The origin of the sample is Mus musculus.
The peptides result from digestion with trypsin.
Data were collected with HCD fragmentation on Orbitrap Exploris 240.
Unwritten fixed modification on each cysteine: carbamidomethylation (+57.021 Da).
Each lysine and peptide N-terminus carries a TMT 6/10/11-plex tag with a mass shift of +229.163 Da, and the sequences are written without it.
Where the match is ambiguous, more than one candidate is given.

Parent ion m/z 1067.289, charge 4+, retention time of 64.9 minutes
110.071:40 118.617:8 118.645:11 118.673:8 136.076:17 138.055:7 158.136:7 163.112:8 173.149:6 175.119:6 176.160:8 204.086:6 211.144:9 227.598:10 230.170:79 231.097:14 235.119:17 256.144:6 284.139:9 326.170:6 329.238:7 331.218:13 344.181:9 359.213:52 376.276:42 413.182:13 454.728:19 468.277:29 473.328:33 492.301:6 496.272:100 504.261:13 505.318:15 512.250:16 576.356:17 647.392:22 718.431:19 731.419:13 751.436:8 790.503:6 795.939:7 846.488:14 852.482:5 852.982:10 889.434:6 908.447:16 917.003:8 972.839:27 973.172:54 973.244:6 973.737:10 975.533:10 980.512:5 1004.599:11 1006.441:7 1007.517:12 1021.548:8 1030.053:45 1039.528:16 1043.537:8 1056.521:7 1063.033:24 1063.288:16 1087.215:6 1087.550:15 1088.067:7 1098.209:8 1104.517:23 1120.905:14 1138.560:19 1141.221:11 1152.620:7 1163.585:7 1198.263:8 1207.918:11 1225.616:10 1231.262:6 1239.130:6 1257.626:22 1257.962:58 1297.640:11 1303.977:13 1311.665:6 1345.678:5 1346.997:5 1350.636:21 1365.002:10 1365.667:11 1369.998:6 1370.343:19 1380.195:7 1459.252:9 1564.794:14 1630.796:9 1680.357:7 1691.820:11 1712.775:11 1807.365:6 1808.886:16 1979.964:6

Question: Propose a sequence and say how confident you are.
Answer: EHPWEVMPDLYFYRDPEEIEKEEQAAAEK (99%)

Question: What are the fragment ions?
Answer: 496.272 [b2+]; 230.170 [intact tag]; 1257.962 [y27+++ iso1]; 973.172 [y20+++ iso1]; 359.213 [b1+]; 1030.053 [y14++]; 376.276 [y1+]; 110.071 [immonium H]; 468.277 [a2+]; 972.839 [y20+++]; 1063.033 [precursor-NH3++++]; 1104.517 [b15++]; 647.392 [y4+]; 1257.626 [y27+++]; 1350.636 [b9+]; 718.431 [y5+]; 1138.560 [b7+]; 454.728 [b5++]; 136.076 [immonium Y]; 235.119 [internal HP]; 576.356 [y3+]; 1063.288 [precursor-NH3++++ iso1]; 908.447 [b5+]; 512.250 [internal PWEV]; 1087.550 [y23+++ iso1]; 505.318 [y2+]; 846.488 [y6+]; 1564.794 [y22++]; 413.182 [internal PWE]; 731.419 [y9++]; 331.218 [a1+]; 504.261 [b6++]; 1007.517 [b6+]; 975.533 [y7+]; 852.982 [y11++ iso1]; 284.139 [internal PW]; 1043.537 [y22+++]; 1021.548 [y14-NH3++]; 917.003 [y12++]; 795.939 [y10++]; 326.170 [internal PDL]; 256.144 [internal PW-CO]; 1311.665 [y18-H2O++]; 1087.215 [y23+++]; 852.482 [y11++]

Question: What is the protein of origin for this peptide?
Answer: Small ribosomal subunit protein uS2 (Rpsa, P14206), residues 192 to 220.

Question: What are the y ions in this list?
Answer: y1, y2, y3, y4, y5, y6, y7, y9, y10, y11, y12, y14, y20, y22, y23 and y27.